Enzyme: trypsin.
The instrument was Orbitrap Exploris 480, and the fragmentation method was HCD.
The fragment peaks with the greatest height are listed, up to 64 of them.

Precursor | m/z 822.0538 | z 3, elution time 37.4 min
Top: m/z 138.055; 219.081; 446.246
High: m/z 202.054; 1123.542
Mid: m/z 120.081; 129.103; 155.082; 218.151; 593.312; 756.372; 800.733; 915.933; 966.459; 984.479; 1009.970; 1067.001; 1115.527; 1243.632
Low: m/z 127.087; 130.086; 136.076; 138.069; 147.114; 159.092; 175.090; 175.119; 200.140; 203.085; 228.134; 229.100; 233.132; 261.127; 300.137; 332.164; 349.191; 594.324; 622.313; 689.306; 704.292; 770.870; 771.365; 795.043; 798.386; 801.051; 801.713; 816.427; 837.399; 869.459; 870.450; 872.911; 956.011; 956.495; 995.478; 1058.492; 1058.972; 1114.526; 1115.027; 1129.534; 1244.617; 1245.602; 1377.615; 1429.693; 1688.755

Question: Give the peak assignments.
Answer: y1 +K = 147.11, y2 +A = 218.15, y3 +M = 349.19, y4 +P = 446.25, y5 +F = 593.31, y6 +Y = 756.37, y7 +I = 869.46, y8 +D = 984.48, y9 +M = 1115.53, y10 +K = 1243.63, y10++ = 622.31, y11 +W = 1429.69, y15++ = 915.93, y16++ +T = 966.46, y18++ +NS = 1067.00, y19++ +I = 1123.54, b2 +AM(ox) = 219.08, b3 +I = 332.16, b17++ = 1009.97, b18++ +P = 1058.49, y1-H2O = 129.10, y1-NH3 = 130.09, y2-H2O = 200.14, y12-NH3++ = 770.87, y19-H2O++ = 1114.53, y19-NH3++ = 1115.03, b2-CH4SO = 155.08, b7-NH3 = 704.29, int. MA-CO = 175.09, int. MA = 203.09, int. IN = 228.13, int. PM = 229.10, int. M(ox)I-CO = 233.13, int. M(ox)I = 261.13, int. PMA = 300.14, imm. F = 120.08, imm. Y = 136.08, imm. W = 159.09, y12-NH3++ isotope = 771.37

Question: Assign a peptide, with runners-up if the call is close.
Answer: AM(ox)INSTSADQWKMDIYFPMAK
Conf.: 0.99